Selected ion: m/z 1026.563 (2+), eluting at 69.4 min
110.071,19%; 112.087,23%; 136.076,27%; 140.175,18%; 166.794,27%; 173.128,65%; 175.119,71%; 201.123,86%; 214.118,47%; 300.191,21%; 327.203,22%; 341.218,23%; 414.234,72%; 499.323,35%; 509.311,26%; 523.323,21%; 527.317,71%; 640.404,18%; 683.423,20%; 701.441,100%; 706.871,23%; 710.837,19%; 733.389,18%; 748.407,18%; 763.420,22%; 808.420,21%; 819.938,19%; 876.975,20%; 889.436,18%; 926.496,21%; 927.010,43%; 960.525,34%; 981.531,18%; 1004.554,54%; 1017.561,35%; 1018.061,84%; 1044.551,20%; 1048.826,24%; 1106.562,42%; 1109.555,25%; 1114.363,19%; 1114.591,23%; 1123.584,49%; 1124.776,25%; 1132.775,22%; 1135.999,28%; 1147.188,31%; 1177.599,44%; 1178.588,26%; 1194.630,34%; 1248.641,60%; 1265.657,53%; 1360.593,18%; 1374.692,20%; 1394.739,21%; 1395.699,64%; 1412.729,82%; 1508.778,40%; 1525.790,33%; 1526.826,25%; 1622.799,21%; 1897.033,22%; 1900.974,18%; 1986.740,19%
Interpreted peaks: 112.087 = Imm-R-NH3, 136.076 = Imm-Y, 173.128 = a2, 175.119 = y1, 201.123 = b2, 214.118 = internal VN, 300.191 = b3, 327.203 = internal VNL, 341.218 = internal NLL, 414.234 = b4, 499.323 = a5, 509.311 = b5-H2O, 527.317 = b5, 640.404 = b6, 683.423 = y6-H2O, 701.441 = y6, 706.871 = y13^2, 763.420 = y14^2, 819.938 = y15^2, 876.975 = y16^2, 926.496 = y17^2, 960.525 = y9, 1017.561 = prec-H2O^2, 1018.061 = prec-NH3^2, 1106.562 = y10-NH3, 1123.584 = y10, 1177.599 = y11-NH3, 1194.630 = y11, 1248.641 = y12-NH3, 1265.657 = y12, 1395.699 = y13-NH3, 1412.729 = y13, 1508.778 = y14-NH3, 1525.790 = y14
Call: TVVNLLFAAYSGDVSALRR
Est. probability: 99%
Alternative assignments: none
Modifications: none; Protein: Glutaminase liver isoform, mitochondrial (GLS2, Q9UI32); Protein's organism: Homo sapiens; Precursor neutral mass: 2051.111 Da

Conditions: Sample species: Homo sapiens. Conditions of this sample: clinical group: histologically normal; time: adult; material: liver; extract: SDS-PAGE gel protein fractionation; method: gel fractionation, LTQ Orbitrap Velos; fraction: 15. The proteins had been digested by trypsin. Fragmentation technique: HCD.